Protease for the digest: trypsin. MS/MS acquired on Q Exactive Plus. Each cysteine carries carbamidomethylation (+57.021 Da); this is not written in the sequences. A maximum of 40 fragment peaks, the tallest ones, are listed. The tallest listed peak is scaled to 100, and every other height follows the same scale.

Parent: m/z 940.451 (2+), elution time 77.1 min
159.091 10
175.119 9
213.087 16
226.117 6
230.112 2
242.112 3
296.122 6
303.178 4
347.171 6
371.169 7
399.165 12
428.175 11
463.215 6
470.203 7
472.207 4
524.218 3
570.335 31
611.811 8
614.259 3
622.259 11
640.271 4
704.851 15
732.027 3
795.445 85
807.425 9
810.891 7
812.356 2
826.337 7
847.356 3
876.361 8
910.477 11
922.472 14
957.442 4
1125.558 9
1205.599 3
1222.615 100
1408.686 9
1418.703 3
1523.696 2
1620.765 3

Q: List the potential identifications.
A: {"ASTPDWPSQDPQPGLQR": "99%"}

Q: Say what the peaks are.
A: 159.091 -> W immonium, 175.119 -> y1, 213.087 -> int. PD, 226.117 -> int. PQ, 242.112 -> b3-18, 303.178 -> y2, 371.169 -> int. WPS, 399.165 -> int. PDW, 428.175 -> int. PSQD, 472.207 -> b5, 570.335 -> y5, 611.811 -> y11(2+), 640.271 -> b6-18, 704.851 -> y12(2+), 795.445 -> y7, 810.891 -> y14(2+), 910.477 -> y8, 1125.558 -> y10, 1205.599 -> y11-17, 1222.615 -> y11, 1408.686 -> y12, 1620.765 -> y14

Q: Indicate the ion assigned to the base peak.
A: m/z 1222.615 corresponds to y11, i.e. the last 11 residues (PSQDPQPGLQR), charge 1+.

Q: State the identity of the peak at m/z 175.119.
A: The peak at m/z 175.119 is the ion y1, which here means the last residue (R), charge 1+.

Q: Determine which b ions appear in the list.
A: b5.